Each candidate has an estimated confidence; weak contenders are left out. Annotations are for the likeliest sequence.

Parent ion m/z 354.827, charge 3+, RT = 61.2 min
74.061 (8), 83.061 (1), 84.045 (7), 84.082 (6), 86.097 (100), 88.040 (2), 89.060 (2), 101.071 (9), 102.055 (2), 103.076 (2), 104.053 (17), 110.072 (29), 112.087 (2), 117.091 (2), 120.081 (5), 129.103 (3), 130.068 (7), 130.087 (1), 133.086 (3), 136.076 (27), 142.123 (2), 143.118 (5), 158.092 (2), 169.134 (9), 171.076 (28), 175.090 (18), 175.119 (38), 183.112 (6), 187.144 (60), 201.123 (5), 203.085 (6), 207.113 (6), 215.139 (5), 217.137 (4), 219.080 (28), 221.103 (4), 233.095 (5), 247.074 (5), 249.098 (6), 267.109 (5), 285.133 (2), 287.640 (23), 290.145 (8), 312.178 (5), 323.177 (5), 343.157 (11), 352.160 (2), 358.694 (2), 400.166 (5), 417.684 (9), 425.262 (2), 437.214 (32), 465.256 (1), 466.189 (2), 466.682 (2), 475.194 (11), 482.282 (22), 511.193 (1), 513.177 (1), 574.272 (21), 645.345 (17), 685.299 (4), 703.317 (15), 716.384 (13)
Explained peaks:
84.045: Imm-E-H2O
86.097: Imm-L/I
88.040: Imm-D
102.055: Imm-E
104.053: Imm-M
110.072: Imm-H
112.087: Imm-R-NH3
120.081: Imm-F
158.092: y1-NH3
175.119: y1
201.123: a2
219.080: int. DM-CO
247.074: int. DM
249.098: int. EH-H2O
267.109: int. EH
285.133: int. HF
287.640: y4++
290.145: y2
343.157: y5-H2O++
352.160: y5++
417.684: y6++
437.214: y3
466.189: y7-H2O++
466.682: y7-NH3++
475.194: y7++
513.177: int. DMEH
574.272: y4
685.299: y5-H2O
703.317: y5
Leading candidate: LDMEHFDR (almost certain)
PTMs: none
Molecular formula: C45H67N13O15S
Share of listed intensity explained: 57%
Cleavages seen: 7 of 7
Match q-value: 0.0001
Protein match: Bifunctional DNA-directed RNA polymerase subunit beta-beta' (rpoBC, O25806)
Residues: 966-973
Protein's organism: Helicobacter pylori
Observed mass: 1061.459 Da
Order not fixed by the main ion series: none

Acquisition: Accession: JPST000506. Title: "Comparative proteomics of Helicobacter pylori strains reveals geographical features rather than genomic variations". Recorded for this sample: organism: Helicobacter pylori. Digestion was done with trypsin.